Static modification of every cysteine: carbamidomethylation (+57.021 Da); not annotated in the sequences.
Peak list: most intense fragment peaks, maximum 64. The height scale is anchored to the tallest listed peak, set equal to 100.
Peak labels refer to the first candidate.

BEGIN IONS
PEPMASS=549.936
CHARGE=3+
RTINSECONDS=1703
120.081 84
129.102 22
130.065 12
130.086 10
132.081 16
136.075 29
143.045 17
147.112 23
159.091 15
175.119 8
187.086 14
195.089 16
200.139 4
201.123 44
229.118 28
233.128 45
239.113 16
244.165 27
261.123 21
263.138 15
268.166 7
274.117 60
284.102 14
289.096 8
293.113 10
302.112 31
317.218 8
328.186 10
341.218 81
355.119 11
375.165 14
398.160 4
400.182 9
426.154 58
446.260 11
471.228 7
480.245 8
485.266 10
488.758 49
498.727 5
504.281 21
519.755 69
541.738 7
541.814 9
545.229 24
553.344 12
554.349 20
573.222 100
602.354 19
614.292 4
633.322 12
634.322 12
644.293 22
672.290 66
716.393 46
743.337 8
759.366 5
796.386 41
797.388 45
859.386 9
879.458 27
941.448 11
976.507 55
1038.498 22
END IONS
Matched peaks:
* 147.11 = y1 +K
* 317.22 = y3 +VA
* 446.26 = y4 +E
* 602.35 = y6 +GV
* 716.39 = y7 +N
* 879.46 = y8 +Y
* 976.51 = y9 +P
* 488.76 = y9++
* 195.09 = b2 +HG
* 355.12 = b3 +C
* 426.15 = b4 +A
* 573.22 = b5 +F
* 672.29 = b6 +V
* 129.10 = y1-H2O
* 130.09 = y1-NH3
* 200.14 = y2-H2O
* 201.12 = y2-NH3
* 480.25 = y9-NH3++
* 398.16 = a4
* 545.23 = a5
* 644.29 = a6
* 229.12 = internal VE
* 233.13 = internal PY-CO
* 261.12 = internal PY
* 289.10 = internal GCA
* 328.19 = internal VEV
* 375.17 = internal PYN
* 400.18 = internal NGVE
* 120.08 = Imm-F
* 136.08 = Imm-Y
Peptide call: HGCAFVPYNGVEVAK, almost certain
Monoisotopic mass: 1646.7875 Da
Backbone bonds with an ion: 11 of 14
Taxon: Nezara viridula
Order not shown by the fragments: H1-G2, G10-V11, V13-A14

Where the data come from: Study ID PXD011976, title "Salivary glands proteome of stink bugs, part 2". The material is from Nezara viridula. The sample was digested using trypsin. Instrument: Q Exactive Plus.